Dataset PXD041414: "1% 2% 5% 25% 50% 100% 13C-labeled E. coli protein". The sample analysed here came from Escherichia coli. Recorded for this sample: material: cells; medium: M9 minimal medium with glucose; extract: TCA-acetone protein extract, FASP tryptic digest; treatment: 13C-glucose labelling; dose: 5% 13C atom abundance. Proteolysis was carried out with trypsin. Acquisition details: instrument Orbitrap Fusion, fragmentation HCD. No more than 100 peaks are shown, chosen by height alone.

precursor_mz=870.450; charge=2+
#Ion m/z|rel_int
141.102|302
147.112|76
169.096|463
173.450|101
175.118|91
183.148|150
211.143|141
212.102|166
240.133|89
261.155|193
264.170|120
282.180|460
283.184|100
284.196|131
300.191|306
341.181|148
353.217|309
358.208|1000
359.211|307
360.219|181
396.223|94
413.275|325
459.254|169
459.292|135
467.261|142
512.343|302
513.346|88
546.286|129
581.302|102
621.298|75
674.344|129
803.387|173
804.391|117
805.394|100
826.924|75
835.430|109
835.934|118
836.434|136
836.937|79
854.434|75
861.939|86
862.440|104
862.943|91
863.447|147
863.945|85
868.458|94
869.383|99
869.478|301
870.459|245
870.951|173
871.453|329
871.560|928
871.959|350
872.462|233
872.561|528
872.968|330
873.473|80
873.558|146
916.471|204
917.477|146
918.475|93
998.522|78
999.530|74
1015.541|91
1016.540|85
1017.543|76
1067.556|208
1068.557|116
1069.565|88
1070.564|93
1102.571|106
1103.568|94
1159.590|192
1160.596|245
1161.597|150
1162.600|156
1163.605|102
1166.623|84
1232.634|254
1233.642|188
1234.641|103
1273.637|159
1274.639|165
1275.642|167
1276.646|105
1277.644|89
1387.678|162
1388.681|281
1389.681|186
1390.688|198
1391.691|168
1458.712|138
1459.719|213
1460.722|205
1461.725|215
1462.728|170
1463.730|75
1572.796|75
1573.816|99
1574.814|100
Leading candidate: APLANNGSVLEQSTPNK
Reliability: confident
Formula: C73H122N22O27; Matched intensity: 52%; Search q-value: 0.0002; Observed mass: 1738.885 Da; Residues the ladder does not order: A1-P2
What each peak is:
147.112,y1
261.155,y2
358.208,y3
459.254,y4
546.286,y5
674.344,y6
803.387,y7
916.471,y8
1015.541,y9
1102.571,y10
1159.590,y11
1273.637,y12
1387.678,y13
1458.712,y14
169.096,b2
282.180,b3
353.217,b4
467.261,b5
581.302,b6
341.181,y3-NH3
264.170,b3-H2O
621.298,b7-NH3
1461.725,b15-H2O
141.102,a2
861.939,prec-NH3^2
183.148,PL-CO internal
211.143,PL internal
212.102,PN internal
300.191,SVL internal
396.223,PLAN internal
283.184,b3 M+1
359.211,y3 M+1
804.391,y7 M+1
805.394,y7 M+2
862.440,prec-NH3^2 M+1
862.943,prec-NH3^2 M+2
863.447,prec-NH3^2 M+3
917.477,y8 M+1
918.475,y8 M+2
1016.540,y9 M+1
1017.543,y9 M+2
1103.568,y10 M+1
1160.596,y11 M+1
1161.597,y11 M+2
1162.600,y11 M+3
1274.639,y12 M+1
1275.642,y12 M+2
1276.646,y12 M+3
1459.719,y14 M+1
1460.722,y14 M+2
1462.728,b15-H2O M+1
1463.730,b15-H2O M+2